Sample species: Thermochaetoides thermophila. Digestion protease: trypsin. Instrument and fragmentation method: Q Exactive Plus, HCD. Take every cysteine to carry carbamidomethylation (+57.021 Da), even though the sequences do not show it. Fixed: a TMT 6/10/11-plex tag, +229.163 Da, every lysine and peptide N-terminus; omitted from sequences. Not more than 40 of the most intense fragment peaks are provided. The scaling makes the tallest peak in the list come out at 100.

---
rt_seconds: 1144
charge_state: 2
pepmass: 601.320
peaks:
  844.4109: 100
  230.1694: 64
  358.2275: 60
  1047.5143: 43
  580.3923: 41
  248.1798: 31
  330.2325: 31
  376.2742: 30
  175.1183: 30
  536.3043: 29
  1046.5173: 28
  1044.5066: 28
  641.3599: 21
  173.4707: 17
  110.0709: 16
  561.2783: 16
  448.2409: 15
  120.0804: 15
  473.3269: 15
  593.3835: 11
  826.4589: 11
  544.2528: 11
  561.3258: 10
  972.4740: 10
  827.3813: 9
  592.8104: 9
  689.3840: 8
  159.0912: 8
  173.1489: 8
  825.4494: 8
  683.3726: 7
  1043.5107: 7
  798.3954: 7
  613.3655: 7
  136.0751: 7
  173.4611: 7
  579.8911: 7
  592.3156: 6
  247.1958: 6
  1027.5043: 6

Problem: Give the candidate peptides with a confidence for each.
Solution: QPWPSMAR - strong

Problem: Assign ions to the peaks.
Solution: imm W at 159.09 | y1 at 175.12 | intact tag at 230.17 | a1 at 330.23 | b1 at 358.23 | y5-NH3 at 544.25 | y5 at 561.28 | parent-H2O 2+ at 592.32 | parent-NH3 2+ at 592.81 | a3 at 613.37 | b3 at 641.36 | b5 at 825.45 | y7-NH3 at 827.38 | y7 at 844.41

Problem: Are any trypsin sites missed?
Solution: Missed cleavages: none.

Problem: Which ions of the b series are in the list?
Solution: b1, b3 and b5.

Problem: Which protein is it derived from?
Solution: Acetyl-coenzyme A synthetase (CTHT_0004420, G0RZW2, Chaetomium thermophilum), residues 851 to 858.